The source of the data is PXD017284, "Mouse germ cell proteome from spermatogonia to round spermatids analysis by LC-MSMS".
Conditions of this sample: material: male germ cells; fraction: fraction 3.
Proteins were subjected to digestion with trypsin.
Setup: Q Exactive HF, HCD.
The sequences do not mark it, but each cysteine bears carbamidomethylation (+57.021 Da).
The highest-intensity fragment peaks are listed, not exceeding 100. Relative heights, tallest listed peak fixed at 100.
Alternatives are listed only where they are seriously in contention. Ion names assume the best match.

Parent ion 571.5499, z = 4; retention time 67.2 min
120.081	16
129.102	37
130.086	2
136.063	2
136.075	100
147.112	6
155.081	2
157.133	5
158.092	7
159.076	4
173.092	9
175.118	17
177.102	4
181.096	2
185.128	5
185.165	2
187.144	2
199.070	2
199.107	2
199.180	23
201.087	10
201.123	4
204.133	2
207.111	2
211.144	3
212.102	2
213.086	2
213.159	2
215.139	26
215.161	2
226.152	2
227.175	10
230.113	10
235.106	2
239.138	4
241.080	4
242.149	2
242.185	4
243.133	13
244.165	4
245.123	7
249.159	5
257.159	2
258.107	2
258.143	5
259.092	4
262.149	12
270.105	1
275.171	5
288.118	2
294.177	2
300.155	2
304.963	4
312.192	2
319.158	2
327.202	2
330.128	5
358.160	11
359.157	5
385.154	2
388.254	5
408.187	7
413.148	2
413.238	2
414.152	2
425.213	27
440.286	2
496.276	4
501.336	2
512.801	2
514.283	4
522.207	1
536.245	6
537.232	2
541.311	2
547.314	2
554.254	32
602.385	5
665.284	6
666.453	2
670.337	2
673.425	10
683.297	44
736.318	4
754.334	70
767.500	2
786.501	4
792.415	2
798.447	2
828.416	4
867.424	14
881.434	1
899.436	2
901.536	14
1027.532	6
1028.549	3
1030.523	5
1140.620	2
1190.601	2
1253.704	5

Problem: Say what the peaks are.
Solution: 175.12 = y1, 262.15 = y2, 425.21 = y3, 554.25 = y4, 683.30 = y5, 754.33 = y6, 867.42 = y7, 227.18 = b2, 666.45 = b6, 767.50 = b7, 512.80 = b9(2+), 1253.70 = b12, 158.09 = y1-NH3, 245.12 = y2-NH3, 408.19 = y3-NH3, 536.25 = y4-H2O, 537.23 = y4-NH3, 665.28 = y5-H2O, 736.32 = y6-H2O, 547.31 = b10-H2O(2+), 199.18 = a2, 157.13 = internal IA-CO, 159.08 = internal SA, 173.09 = internal AE-CO, 181.10 = internal PT-H2O, 185.13 = internal IA, 187.14 = internal TL-CO, 199.11 = internal PT, 201.09 = internal AE, 207.11 = internal AY-CO, 212.10 = internal TQ-H2O, 215.14 = internal TL, 226.15 = internal KP, 230.11 = internal TQ, 235.11 = internal AY, 241.08 = internal EE-H2O, 242.19 = internal IK, 258.11 = internal QE, 259.09 = internal EE, 270.11 = internal ESA-H2O, 288.12 = internal ESA, 294.18 = internal PTL-H2O, 312.19 = internal PTL, 327.20 = internal KPT, 330.13 = internal AEE, 359.16 = internal TQE, 413.24 = internal PTLT, 440.29 = internal IKPT, 670.34 = internal PTLTQE, 136.08 = immonium Y

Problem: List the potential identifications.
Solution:
- IIKPTLTQESAAYIAEEYSR [99%]

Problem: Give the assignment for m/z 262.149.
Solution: Assignment for m/z 262.149: y2, i.e. the last 2 residues (SR), charge 1+.

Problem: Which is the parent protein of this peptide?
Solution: DNA replication licensing factor MCM3 (Mcm3, P25206), residues 577 to 596.

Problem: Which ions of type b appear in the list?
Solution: b2, b6, b7, b9 and b12.